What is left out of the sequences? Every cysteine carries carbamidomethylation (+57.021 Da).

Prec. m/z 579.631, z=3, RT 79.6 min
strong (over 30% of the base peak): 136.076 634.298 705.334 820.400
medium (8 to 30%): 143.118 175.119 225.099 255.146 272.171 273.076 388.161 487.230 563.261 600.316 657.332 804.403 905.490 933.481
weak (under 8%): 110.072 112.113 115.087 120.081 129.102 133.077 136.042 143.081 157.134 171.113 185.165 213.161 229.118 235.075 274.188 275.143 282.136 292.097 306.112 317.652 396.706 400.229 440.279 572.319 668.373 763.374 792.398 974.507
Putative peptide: SHYVLYGLVAAM(+31.99)QPR, 0.90
Modified residues: dioxidation on M12; Source protein: 26S proteasome non-ATPase regulatory subunit 2 (PSMD2, Q13200); Residues: 814-828; Taxon: Homo sapiens; Residues whose order the peaks leave open: S1-H2
Ions assigned: 175.12 [y1 +R]; 272.17 [y2 +P]; 400.23 [y3 +Q]; 563.26 [y4 +M(+31.99)]; 282.14 [y4²⁺]; 634.30 [y5 +A]; 317.65 [y5²⁺]; 705.33 [y6 +A]; 804.40 [y7 +V]; 974.51 [y9 +GL]; 225.10 [b2 +SH]; 388.16 [b3 +Y]; 487.23 [b4 +V]; 600.32 [b5 +L]; 763.37 [b6 +Y]; 820.40 [b7 +G]; 933.48 [b8 +L]; 255.15 [y2-NH3]; 572.32 [a5]; 792.40 [a7]; 905.49 [a8]; 115.09 [internal-AA-CO]; 143.08 [internal-AA]; 143.12 [internal-GL-CO]; 171.11 [internal-GL]; 185.17 [internal-VL-CO]; 213.16 [internal-VL]; 235.08 [internal-AM(+31.99)]; 292.10 [internal-M(+31.99)Q]; 306.11 [internal-AAM(+31.99)]; 110.07 [imm(H)]; 136.08 [imm(Y)]

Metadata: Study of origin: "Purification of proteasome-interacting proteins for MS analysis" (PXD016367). Sample from Homo sapiens. For digestion, trypsin was used. Spectra were acquired by HCD fragmentation; the instrument was Q Exactive.